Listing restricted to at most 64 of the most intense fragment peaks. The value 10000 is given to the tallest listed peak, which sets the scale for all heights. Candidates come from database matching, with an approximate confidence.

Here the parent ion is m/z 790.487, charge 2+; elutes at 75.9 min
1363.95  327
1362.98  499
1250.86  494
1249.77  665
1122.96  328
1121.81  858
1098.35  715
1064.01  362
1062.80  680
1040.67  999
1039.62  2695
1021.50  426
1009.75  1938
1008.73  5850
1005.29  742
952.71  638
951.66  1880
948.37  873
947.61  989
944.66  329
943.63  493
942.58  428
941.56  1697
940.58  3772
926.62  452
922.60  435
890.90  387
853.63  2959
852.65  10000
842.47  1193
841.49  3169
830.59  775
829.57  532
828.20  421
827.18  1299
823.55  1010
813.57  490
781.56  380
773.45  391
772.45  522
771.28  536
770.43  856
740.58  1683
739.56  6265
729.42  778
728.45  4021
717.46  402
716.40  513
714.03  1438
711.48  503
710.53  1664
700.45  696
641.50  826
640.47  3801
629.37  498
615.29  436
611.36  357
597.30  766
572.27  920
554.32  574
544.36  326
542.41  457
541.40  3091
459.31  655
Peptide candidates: {"LSEELGVIVVPIIAK": "near certain"}
Modifications: none
Elemental formula: C74H130N16O21
Monoisotopic mass: 1578.9596 Da
From protein: Ferrous iron transport protein B (feoB2, Q180B7)
Location: 128-142
Protein's organism: Clostridioides difficile
Precursor neutral mass: 1578.959 Da
Interpreted peaks: [(541.40, "y5"), (640.47, "y6"), (739.56, "y7"), (852.65, "y8"), (951.66, "y9"), (1008.73, "y10"), (1121.81, "y11"), (459.31, "b4"), (572.27, "b5"), (629.37, "b6"), (728.45, "b7"), (841.49, "b8"), (940.58, "b9"), (1039.62, "b10"), (1249.77, "b12"), (554.32, "b5-H2O"), (611.36, "b6-H2O"), (710.53, "b7-H2O"), (823.55, "b8-H2O"), (922.60, "b9-H2O"), (544.36, "a5"), (700.45, "a7"), (781.56, "precursor-H2O++"), (542.41, "y5 13C"), (641.50, "y6 13C"), (711.48, "b7-H2O 13C"), (729.42, "b7 13C"), (740.58, "y7 13C"), (842.47, "b8 13C"), (853.63, "y8 13C"), (941.56, "b9 13C"), (952.71, "y9 13C"), (1009.75, "y10 13C"), (1040.67, "b10 13C"), (1122.96, "y11 13C")]

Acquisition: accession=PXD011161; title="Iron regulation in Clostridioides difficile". The sample is from Clostridioides difficile 050-P50-2011. Sample conditions: material: cells (cytoplasmic proteome); genotype: wild type; treatment: high iron; dose: 15 µM iron; time: exponential growth phase; medium: Clostridium difficile minimal medium (CDMM). Protease: trypsin. Setup: LTQ Orbitrap Elite, CID. Fragment tolerance: 0.5 m/z.